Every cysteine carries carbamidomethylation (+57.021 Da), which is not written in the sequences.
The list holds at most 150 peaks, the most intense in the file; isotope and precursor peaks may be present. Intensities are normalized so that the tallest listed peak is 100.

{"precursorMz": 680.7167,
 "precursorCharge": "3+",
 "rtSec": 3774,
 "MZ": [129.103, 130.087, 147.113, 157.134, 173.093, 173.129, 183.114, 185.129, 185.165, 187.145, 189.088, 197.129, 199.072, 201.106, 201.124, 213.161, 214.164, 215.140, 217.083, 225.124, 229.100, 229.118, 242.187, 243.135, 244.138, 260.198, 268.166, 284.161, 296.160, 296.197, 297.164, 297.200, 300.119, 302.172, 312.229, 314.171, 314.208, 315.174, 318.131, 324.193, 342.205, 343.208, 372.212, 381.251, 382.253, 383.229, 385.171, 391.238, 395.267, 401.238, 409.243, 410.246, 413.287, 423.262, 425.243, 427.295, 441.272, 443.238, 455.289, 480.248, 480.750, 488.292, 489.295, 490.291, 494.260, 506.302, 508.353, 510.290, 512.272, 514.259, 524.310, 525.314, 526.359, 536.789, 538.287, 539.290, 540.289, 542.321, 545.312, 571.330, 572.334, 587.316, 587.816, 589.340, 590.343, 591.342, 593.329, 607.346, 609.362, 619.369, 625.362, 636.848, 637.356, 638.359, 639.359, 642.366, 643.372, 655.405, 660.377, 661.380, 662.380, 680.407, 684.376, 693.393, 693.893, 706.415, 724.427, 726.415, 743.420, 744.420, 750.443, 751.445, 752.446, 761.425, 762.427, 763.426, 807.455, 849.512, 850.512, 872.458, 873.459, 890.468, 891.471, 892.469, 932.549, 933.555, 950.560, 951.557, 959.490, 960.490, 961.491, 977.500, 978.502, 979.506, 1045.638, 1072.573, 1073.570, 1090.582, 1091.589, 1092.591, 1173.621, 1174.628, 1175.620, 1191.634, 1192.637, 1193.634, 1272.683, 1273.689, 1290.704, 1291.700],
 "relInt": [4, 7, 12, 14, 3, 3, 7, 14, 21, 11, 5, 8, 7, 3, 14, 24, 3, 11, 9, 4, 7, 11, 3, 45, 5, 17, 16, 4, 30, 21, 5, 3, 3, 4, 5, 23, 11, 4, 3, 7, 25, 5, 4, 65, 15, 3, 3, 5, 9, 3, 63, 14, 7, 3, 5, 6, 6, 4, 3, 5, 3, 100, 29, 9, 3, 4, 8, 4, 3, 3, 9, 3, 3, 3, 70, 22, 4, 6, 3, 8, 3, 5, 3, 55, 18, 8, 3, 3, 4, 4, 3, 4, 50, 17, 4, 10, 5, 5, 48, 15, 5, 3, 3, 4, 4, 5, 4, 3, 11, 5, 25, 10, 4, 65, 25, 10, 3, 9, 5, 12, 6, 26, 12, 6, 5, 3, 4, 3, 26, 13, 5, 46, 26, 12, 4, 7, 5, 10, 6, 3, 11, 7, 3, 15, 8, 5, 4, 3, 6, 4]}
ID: (-17.03)-QLALEVIVTLSETATPMLK (99%)
PTMs: cyclisation to pyroglutamate on the N-terminus
Precursor mass error: +2.9 ppm
Intensity explained: 93%
Backbone bonds with an ion: 17 of 18
From protein: Ran-binding protein 6 (RANBP6, O60518)
Residues: 285-303
Protein's organism: Homo sapiens
Stretches of unproven order: Q1-L2
Ion assignments: 147.113 = y1 | 260.198 = y2 | 391.238 = y3 | 488.292 = y4 | 589.340 = y5 | 660.377 = y6 | 761.425 = y7 | 890.468 = y8 | 977.500 = y9 | 1090.582 = y10 | 1191.634 = y11 | 1290.704 = y12 | 225.124 = b2 | 296.160 = b3 | 409.243 = b4 | 538.287 = b5 | 637.356 = b6 | 750.443 = b7 | 849.512 = b8 | 950.560 = b9 | 129.103 = y1-H2O | 130.087 = y1-NH3 | 242.187 = y2-H2O | 571.330 = y5-H2O | 642.366 = y6-H2O | 743.420 = y7-H2O | 372.212 = y7-H2O^2 | 872.458 = y8-H2O | 959.490 = y9-H2O | 480.248 = y9-H2O^2 | 1072.573 = y10-H2O | 536.789 = y10-H2O^2 | 1173.621 = y11-H2O | 587.316 = y11-H2O^2 | 1272.683 = y12-H2O | 636.848 = y12-H2O^2 | 693.393 = y13-H2O^2 | 807.455 = y15-H2O^2 | 932.549 = b9-H2O | 1045.638 = b10-H2O | 197.129 = a2 | 268.166 = a3 | 381.251 = a4 | 510.290 = a5 | 609.362 = a6 | 157.134 = LA-CO internal | 173.093 = TA internal | 173.129 = VT-CO internal | 183.114 = VT-H2O internal | 185.129 = LA internal | 185.165 = VI-CO internal | 187.145 = TL-CO internal | 189.088 = SE-CO internal | 199.072 = SE-H2O internal | 201.106 = PM-CO internal | 201.124 = VT internal | 213.161 = VI internal | 215.140 = TL internal | 217.083 = SE internal | 229.100 = PM internal | 229.118 = EV internal | 243.135 = LE internal | 284.161 = TLS-H2O internal | 296.197 = IVT-H2O internal | 300.119 = SET-H2O internal | 302.172 = TLS internal | 312.229 = VIV internal | 314.171 = ALE internal | 314.208 = IVT internal | 318.131 = SET internal | 324.193 = LEV-H2O internal | 342.205 = LEV internal | 401.238 = VTLS internal | 427.295 = IVTL internal | 441.272 = EVIV internal | 455.289 = LEVI internal | 214.164 = VI internal M+1 | 244.138 = LE internal M+1 | 297.164 = b3 M+1 | 297.200 = IVT-H2O internal M+1 | 315.174 = ALE internal M+1 | 343.208 = LEV internal M+1 | 382.253 = a4 M+1 | 410.246 = b4 M+1 | 480.750 = y9-H2O^2 M+1 | 489.295 = y4 M+1 | 539.290 = b5 M+1 | 540.289 = b5 M+2 | 572.334 = y5-H2O M+1 | 587.816 = y11-H2O^2 M+1 | 590.343 = y5 M+1 | 591.342 = y5 M+2 | 638.359 = b6 M+1 | 639.359 = b6 M+2 | 643.372 = y6-H2O M+1 | 661.380 = y6 M+1 | 662.380 = y6 M+2 | 693.893 = y13-H2O^2 M+1 | 744.420 = y7-H2O M+1 | 751.445 = b7 M+1 | 752.446 = b7 M+2 | 762.427 = y7 M+1 | 763.426 = y7 M+2 | 850.512 = b8 M+1 | 873.459 = y8-H2O M+1 | 891.471 = y8 M+1 | 892.469 = y8 M+2 | 933.555 = b9-H2O M+1 | 951.557 = b9 M+1 | 960.490 = y9-H2O M+1 | 961.491 = y9-H2O M+2 | 978.502 = y9 M+1 | 979.506 = y9 M+2 | 1073.570 = y10-H2O M+1 | 1091.589 = y10 M+1 | 1092.591 = y10 M+2 | 1174.628 = y11-H2O M+1 | 1192.637 = y11 M+1 | 1193.634 = y11 M+2 | 1273.689 = y12-H2O M+1 | 1291.700 = y12 M+1

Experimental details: Source organism: Homo sapiens. For digestion, trypsin was used. For these spectra the fragmentation method was HCD.